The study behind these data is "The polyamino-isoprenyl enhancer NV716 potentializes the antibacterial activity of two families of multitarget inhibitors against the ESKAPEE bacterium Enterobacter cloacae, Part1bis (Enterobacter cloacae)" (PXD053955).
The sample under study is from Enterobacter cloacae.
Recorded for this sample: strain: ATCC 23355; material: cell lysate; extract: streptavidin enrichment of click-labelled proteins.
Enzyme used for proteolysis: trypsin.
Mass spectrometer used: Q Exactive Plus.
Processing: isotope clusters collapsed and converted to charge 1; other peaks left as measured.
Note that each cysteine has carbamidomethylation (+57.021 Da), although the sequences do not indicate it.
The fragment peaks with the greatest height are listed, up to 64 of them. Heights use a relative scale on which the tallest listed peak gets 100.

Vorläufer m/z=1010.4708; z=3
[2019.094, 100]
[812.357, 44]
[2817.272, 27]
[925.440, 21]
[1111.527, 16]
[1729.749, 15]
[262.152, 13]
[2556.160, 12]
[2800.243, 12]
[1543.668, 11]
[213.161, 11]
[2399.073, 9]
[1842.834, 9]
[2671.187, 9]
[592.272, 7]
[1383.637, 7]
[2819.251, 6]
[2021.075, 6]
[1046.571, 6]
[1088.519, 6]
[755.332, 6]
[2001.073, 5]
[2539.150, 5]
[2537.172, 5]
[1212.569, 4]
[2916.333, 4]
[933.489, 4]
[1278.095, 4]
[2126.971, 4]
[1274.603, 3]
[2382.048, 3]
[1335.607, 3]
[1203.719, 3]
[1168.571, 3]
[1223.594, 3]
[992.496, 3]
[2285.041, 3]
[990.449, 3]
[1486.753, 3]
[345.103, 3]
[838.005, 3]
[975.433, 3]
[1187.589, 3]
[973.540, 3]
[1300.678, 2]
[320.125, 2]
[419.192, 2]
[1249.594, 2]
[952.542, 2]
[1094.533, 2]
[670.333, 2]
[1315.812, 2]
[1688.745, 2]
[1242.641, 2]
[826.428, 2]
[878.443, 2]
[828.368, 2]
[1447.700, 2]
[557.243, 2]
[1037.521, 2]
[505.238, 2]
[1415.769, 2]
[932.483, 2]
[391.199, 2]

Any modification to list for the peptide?
No, there is none to report.

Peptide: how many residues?
Residue count: 26.

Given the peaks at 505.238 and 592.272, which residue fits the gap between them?
Gap 87.034: serine (S), residue mass 87.032.

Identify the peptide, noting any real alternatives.
IVFDGVNSAFHLWCNGTWIGYSQDSR
Match confidence: near certain

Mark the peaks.
213.16 [b2], 262.15 [y2], 320.13 [internal FDG], 419.19 [internal VFDG], 505.24 [y4], 592.27 [y5], 755.33 [y6], 812.36 [y7], 925.44 [y8], 990.45 [y16²⁺], 1111.53 [y9], 1187.59 [b11], 1212.57 [y10], 1278.10 [y22²⁺], 1300.68 [b12], 1335.61 [y23²⁺], 1383.64 [y12], 1486.75 [b13], 1543.67 [y13], 1729.75 [y14], 1842.83 [y15], 2126.97 [y17], 2285.04 [y19], 2382.05 [y20-NH3], 2399.07 [y20], 2537.17 [y22-H2O], 2800.24 [y24-NH3], 2817.27 [y24], 2916.33 [y25]

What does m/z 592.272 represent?
m/z 592.272 is labelled y5, which refers to the last 5 residues (SQDSR), charge 1+.

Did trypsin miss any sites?
Missed sites: 0.

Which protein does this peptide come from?
Beta-galactosidase (lacZ, A0A7H8UJY5), residues 143 to 168.